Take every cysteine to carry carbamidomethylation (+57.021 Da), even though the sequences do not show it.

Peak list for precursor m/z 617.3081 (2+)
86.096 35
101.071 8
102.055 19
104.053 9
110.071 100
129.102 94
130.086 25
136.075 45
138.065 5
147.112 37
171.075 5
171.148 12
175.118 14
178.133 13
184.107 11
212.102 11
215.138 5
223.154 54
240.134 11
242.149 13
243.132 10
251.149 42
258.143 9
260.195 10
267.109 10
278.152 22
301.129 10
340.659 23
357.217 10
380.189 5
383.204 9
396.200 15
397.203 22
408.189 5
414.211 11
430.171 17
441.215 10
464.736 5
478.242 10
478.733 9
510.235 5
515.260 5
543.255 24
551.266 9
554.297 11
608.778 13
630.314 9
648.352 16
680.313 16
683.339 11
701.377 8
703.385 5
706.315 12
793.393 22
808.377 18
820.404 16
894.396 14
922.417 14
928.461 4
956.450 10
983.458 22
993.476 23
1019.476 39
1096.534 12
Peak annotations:
* 86.096 = L/I immonium
* 102.055 = E immonium
* 104.053 = M immonium
* 110.071 = H immonium
* 129.102 = y1-H2O
* 130.086 = y1-NH3
* 136.075 = Y immonium
* 147.112 = y1
* 215.138 = internal EL-CO
* 223.154 = a2
* 243.132 = internal EL
* 251.149 = b2
* 267.109 = internal HE
* 278.152 = y2
* 301.129 = internal YH
* 340.659 = b5²⁺
* 380.189 = internal HEL
* 396.200 = b3-H2O
* 397.203 = b6²⁺
* 414.211 = b3
* 430.171 = internal YHE
* 441.215 = y3
* 478.733 = b7²⁺
* 543.255 = internal LYHE
* 551.266 = b4
* 554.297 = y4
* 680.313 = b5
* 683.339 = y5
* 793.393 = b6
* 820.404 = y6
* 928.461 = a7
* 956.450 = b7
* 983.458 = y7
* 1096.534 = y8
Sequence: HLYHELYMK (very strong)
Mods: none; Monoisotopic mass: 1232.6012 Da; Precursor mass error: +0.4 ppm; Intensity explained: 70%; Measured neutral mass: 1232.602 Da
Probable second peptide in the scan: QSPNCGLTAMR (2+), giving y1 175.118, y4 478.242, y7 808.377, y8 922.417, y9 1019.476

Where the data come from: Organism of origin: Mytilus edulis. Sample details: material: digestive gland mitochondria; extract: phosphoprotein enrichment; treatment: hypoxia-reoxygenation (10 min anoxia, 15 min reoxygenation). Digested with trypsin. The instrument used was Q Exactive.